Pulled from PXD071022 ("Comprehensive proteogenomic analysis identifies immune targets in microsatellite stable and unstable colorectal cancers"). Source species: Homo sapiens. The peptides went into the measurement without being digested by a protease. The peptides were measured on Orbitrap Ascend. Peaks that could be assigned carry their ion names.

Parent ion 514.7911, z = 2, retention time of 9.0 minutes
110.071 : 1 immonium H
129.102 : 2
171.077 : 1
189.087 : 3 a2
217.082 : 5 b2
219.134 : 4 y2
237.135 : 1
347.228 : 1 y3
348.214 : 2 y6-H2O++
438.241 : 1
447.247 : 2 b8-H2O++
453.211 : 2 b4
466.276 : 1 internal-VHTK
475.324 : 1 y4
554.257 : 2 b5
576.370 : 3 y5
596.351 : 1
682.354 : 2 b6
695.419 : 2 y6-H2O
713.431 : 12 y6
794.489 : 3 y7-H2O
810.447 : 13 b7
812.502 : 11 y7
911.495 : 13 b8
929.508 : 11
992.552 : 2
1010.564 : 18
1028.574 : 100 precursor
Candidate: SEVHTKKTV
Probability correct: 99%
Formula: C44H77N13O15; Monoisotopic mass: 1027.5662 Da; Matched intensity: 83%; Cleavages seen: 7 of 8; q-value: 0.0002; Protein's organism: Homo sapiens; Precursor neutral mass: 1027.568 Da; Residues the ladder does not order: S1-E2